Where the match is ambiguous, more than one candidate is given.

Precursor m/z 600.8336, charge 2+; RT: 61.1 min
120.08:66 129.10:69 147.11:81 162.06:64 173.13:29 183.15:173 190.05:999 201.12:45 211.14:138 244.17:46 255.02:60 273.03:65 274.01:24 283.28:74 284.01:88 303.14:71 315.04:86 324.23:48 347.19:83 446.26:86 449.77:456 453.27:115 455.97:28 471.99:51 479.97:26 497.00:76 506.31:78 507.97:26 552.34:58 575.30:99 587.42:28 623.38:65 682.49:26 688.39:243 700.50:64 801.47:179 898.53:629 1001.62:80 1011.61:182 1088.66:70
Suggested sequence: [Acetyl]-M[Oxidation]LPLLEVAEK, near certain
Molecular formula: C54H93N11O17S; Calculated monoisotopic mass: 1199.6472 Da; Matched intensity: 79%; Bonds covered: 8 of 9; Protein: Olfactomedin-like protein 3 (OLFML3, Q9NRN5); Protein's organism: Homo sapiens; Order not fixed by the main ion series: A8-E9
Ion assignments:
m/z 147.11: y1 +K
m/z 347.19: y3 +AE
m/z 446.26: y4 +V
m/z 575.30: y5 +E
m/z 688.39: y6 +L
m/z 801.47: y7 +L
m/z 898.53: y8 +P
m/z 449.77: y8 2+
m/z 1011.61: y9 +L
m/z 506.31: y9 2+
m/z 190.05: b1 +[Acetyl]-M[Oxidation]
m/z 303.14: b2 +L
m/z 129.10: y1-H2O
m/z 162.06: a1
m/z 183.15: internal-LP-CO
m/z 211.14: internal-LP
m/z 324.23: internal-LPL
m/z 453.27: internal-PLLE
m/z 552.34: internal-PLLEV
m/z 623.38: internal-PLLEVA

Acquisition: The biological source of the sample is Homo sapiens. The peptides come from proteins digested with trypsin. Fragmentation = HCD.